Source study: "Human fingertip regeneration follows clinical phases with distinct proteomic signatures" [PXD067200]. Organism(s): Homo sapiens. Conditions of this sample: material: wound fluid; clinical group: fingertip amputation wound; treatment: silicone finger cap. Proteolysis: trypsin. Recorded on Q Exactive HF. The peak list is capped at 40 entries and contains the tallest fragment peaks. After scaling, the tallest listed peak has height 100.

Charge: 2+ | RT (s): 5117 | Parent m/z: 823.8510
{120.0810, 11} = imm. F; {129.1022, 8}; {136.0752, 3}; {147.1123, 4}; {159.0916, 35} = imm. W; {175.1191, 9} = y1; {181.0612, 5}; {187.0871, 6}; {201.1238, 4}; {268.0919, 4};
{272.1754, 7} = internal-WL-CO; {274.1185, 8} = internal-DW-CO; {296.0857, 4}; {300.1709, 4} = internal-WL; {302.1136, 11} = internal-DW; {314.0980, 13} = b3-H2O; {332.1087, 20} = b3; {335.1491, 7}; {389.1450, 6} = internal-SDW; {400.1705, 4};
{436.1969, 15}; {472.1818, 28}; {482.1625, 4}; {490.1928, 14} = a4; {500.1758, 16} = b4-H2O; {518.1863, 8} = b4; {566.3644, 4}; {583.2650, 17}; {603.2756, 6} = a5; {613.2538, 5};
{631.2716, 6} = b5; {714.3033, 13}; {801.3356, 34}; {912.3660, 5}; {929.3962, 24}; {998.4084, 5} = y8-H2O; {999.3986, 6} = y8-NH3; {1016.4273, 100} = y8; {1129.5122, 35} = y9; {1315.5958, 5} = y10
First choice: ESDWLGQSM[+15.9949]FTC[+71.0371]R
ID confidence: 0.35
Measured neutral mass: 1645.687 Da